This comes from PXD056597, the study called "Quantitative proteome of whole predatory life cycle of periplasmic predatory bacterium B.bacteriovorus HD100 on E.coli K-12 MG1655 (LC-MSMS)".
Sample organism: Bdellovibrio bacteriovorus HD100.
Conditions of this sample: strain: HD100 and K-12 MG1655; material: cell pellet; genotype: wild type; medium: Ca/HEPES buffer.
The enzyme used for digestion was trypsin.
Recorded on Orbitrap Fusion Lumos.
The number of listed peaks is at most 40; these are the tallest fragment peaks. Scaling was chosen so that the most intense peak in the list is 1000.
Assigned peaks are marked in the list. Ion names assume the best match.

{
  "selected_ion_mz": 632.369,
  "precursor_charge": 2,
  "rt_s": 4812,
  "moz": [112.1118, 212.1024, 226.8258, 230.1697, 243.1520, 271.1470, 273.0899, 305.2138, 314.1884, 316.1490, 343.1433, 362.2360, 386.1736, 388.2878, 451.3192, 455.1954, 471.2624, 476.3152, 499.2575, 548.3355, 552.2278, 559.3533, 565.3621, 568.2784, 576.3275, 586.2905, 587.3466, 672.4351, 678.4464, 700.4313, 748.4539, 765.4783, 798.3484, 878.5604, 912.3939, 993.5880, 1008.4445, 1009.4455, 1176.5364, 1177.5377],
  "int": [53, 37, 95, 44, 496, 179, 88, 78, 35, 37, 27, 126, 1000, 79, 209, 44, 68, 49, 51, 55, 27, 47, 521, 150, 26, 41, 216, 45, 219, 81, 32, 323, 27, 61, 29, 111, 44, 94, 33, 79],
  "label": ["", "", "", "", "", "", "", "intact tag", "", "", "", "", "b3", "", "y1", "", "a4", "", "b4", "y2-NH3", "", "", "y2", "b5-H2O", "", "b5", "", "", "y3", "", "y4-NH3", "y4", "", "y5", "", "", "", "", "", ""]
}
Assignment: (ac)-M(ox)PVLSINK(tmtpro)
Reliability: low
Alternative assignments: (ac)-M(ox)PVLSNIK(tmtpro) - very low
Observed mass: 1262.723 Da